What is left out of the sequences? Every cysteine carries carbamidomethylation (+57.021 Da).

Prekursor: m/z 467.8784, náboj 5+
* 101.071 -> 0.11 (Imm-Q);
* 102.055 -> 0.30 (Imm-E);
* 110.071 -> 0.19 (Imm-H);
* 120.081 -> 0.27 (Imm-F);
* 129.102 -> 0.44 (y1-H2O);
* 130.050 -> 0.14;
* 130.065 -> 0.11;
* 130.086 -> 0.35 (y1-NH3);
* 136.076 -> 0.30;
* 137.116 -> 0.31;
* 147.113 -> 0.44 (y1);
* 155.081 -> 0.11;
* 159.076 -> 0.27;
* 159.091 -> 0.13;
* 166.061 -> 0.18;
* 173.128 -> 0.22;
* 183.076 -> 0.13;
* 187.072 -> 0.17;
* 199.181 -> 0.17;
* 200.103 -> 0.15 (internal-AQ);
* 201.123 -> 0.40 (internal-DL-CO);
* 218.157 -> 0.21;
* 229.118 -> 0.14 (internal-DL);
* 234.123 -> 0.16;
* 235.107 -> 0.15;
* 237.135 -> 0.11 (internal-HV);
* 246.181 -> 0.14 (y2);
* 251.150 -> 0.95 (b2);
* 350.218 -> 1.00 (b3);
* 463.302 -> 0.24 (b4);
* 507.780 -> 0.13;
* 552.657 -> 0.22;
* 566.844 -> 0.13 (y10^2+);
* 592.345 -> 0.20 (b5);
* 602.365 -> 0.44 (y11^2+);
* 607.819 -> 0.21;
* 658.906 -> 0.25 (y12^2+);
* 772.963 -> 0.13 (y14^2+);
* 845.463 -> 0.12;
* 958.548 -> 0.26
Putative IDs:
  IHVLEAQDLIAKDRFLGGLVK	confident
Molecular formula: C107H179N29O29
Precursor mass error: +5.7 ppm
Share of listed intensity explained: 63%
Order not fixed by the main ion series: I1-H2, A6-Q7, D8-L9, K12-L19

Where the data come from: Taxonomy: Homo sapiens. Sample details: material: breast tumour tissue (FFPE) spiked with super-SILAC mix. Peptides were generated by digestion with trypsin. Fragmentation by HCD.